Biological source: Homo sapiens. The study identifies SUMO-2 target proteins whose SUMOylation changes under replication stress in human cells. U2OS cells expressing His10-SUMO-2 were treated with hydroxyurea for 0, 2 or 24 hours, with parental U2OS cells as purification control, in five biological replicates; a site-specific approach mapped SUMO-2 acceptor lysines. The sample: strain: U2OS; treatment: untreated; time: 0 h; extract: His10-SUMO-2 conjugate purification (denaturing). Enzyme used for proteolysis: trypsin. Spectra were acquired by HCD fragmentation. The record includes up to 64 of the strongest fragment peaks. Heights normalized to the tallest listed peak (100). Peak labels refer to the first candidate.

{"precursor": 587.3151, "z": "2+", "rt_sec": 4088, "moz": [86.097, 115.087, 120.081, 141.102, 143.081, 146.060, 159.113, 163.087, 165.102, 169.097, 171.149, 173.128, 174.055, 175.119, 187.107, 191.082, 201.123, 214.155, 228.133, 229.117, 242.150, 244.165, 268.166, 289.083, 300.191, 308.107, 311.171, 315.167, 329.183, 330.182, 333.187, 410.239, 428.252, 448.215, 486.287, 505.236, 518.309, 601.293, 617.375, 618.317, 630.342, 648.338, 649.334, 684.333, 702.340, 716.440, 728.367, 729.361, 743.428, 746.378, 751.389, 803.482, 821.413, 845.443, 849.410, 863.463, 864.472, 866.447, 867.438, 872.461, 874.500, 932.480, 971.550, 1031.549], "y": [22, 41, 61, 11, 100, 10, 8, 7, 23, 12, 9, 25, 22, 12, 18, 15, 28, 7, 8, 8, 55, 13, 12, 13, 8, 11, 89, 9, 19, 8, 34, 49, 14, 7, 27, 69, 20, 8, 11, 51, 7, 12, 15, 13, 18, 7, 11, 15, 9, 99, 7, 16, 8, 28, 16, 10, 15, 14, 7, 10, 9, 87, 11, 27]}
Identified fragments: 143.081 b1 | 746.378 y7 | 311.171 b3-H2O | 932.480 y9 | 505.236 y5 | 242.150 b2 | 618.317 y6 | 410.239 b4-H2O | 115.087 a1 | 333.187 y3 | 845.443 y8 | 1031.549 y10 | 86.097 immonium L/I | 329.183 b3 | 187.107 internal-VS | 428.252 b4 | 175.119 y1 | 169.097 internal-VS-H2O | 728.367 y7-H2O | 315.167 internal-SVQ | 601.293 y6-NH3 | 159.113 internal-VS-CO | 228.133 internal-VQ | 448.215 y4 | 214.155 a2
Rank 1: [+43.0058]-VVSVQLGDGTR, 99%
Chemical formula: C48H84N16O18 | Precursor mass error: +0.6 ppm | Bond coverage: 9 of 10 | Protein match: Zinc finger protein 687 (ZNF687, Q8N1G0) | Residues: 385-395 | Organism: Homo sapiens | Observed mass: 1172.616 Da | Residues whose order the peaks leave open: G9-T10